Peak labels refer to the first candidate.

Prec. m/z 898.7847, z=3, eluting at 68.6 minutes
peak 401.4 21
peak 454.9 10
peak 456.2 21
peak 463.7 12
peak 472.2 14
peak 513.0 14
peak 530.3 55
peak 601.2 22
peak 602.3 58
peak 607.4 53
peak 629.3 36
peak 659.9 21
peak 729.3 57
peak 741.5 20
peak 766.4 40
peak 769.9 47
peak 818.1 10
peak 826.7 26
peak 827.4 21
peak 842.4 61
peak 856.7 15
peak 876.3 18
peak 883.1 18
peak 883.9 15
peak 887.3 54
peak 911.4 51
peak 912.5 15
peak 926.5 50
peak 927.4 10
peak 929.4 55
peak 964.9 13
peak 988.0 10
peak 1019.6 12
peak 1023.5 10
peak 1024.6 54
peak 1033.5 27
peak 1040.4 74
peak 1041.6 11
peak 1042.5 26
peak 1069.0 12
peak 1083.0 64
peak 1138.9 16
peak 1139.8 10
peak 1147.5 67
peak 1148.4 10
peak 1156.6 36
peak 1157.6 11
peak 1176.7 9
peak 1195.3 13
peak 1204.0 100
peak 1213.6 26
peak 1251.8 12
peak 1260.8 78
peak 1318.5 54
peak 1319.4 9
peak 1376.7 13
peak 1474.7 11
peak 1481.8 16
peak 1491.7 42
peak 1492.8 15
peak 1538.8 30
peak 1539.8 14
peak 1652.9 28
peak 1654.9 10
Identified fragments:
| m/z | ion |
|---|---|
| 401.4 | y3 +LIR |
| 530.3 | y4 +E |
| 629.3 | y5 +V |
| 766.4 | y6 +H |
| 926.5 | y7 +C(+57.02) |
| 463.7 | y7^2 |
| 1040.4 | y8 +N |
| 602.3 | y9^2 +Y |
| 1318.5 | y10 +D |
| 659.9 | y10^2 |
| 1481.8 | y11 +Y |
| 741.5 | y11^2 |
| 1538.8 | y12 +G |
| 769.9 | y12^2 |
| 1652.9 | y13 +N |
| 826.7 | y13^2 |
| 1176.7 | y19^2 |
| 472.2 | b2 +(+229.16)-LE |
| 601.2 | b3 +E |
| 729.3 | b4 +Q |
| 842.4 | b5 +L |
| 929.4 | b6 +S |
| 1042.5 | b7 +I |
| 1156.6 | b8 +N |
| 1213.6 | b9 +G |
| 1376.7 | b10 +Y |
| 1491.7 | b11 +D |
| 1654.9 | b12 +Y |
| 964.9 | b14^2 +NC(+57.02) |
| 1033.5 | b15^2 +H |
| 1083.0 | b16^2 +V |
| 1147.5 | b17^2 +E |
| 1204.0 | b18^2 +L |
| 1260.8 | b19^2 +I |
| 1023.5 | y8-NH3 |
| 1251.8 | b19-H2O^2 |
| 1024.6 | b7-H2O or b15-H2O^2 |
| 927.4 | y7 isotope |
| 1041.6 | y8 isotope |
| 1157.6 | b8 isotope |
| 1319.4 | y10 isotope |
| 1492.8 | b11 isotope |
| 1539.8 | y12 isotope |
Plausible peptides:
  (+229.16)-LEEQLSINGYDYNC(+57.02)HVELIR 99%
Mods: a TMT 6/10/11-plex tag on the N-terminus and carbamidomethylation on C14 | Theoretical neutral mass: 2693.3322 Da | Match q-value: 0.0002 | Measured neutral mass: 2693.332 Da | Stretches of unproven order: none

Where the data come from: Organism(s): Mus musculus. Conditions of this sample: material: liver; strain: Collaborative Cross inbred strains (mixed); mixed: 10 Collaborative Cross mice of both sexes plus pooled reference channel. Proteolysis was carried out with trypsin. Fragmentation: CID; instrument: Orbitrap Fusion Lumos. Low-resolution MS/MS; allow 0.5 m/z on fragment masses.